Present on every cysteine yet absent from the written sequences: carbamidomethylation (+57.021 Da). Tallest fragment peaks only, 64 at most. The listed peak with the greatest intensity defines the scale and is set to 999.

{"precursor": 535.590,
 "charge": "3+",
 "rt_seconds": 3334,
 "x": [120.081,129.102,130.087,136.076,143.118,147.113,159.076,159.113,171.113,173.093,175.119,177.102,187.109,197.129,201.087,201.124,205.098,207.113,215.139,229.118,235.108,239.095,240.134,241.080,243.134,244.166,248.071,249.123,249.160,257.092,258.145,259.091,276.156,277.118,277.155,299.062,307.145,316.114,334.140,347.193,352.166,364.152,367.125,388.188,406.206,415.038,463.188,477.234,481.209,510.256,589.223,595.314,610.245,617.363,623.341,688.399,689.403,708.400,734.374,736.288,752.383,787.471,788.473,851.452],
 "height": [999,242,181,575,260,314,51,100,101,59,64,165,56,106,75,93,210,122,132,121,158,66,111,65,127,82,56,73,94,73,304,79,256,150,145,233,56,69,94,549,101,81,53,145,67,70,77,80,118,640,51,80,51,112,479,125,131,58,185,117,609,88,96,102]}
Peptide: FGFEEGSVELYAEK 0.99
Mods: none; Elemental formula: C74H105N15O25; Calculated monoisotopic mass: 1603.7406 Da; Backbone bonds with an ion: 11 of 13; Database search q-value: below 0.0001
Marked peaks: 120.081 imm. F, 510.256 y4, 752.383 y6, 136.076 imm. Y, 347.193 y3, 623.341 y5, 147.113 y1, 258.145 y2-H2O, 276.156 y2, 129.102 y1-H2O, 205.098 b2, 734.374 y6-H2O, 130.087 y1-NH3, 177.102 a2, 235.108 internal YA, 277.118 internal FE, 277.155 internal LY, 215.139 internal EL-CO, 243.134 internal EL, 207.113 internal YA-CO, 229.118 internal VE, 481.209 b4, 736.288 b7-H2O, 851.452 y7, 352.166 b3, 159.113 internal SV-CO, 334.140 internal GFE, 249.160 internal LY-CO, 201.124 internal VE-CO, 364.152 internal YAE, 477.234 internal ELYA, 259.091 internal EE, 201.087 internal AE, 249.123 internal FE-CO, 316.114 internal EEG, 241.080 internal EE-H2O, 173.093 internal AE-CO, 187.109 internal SV, 610.245 b5

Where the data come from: Protease used: trypsin. Fragmentation was done with HCD.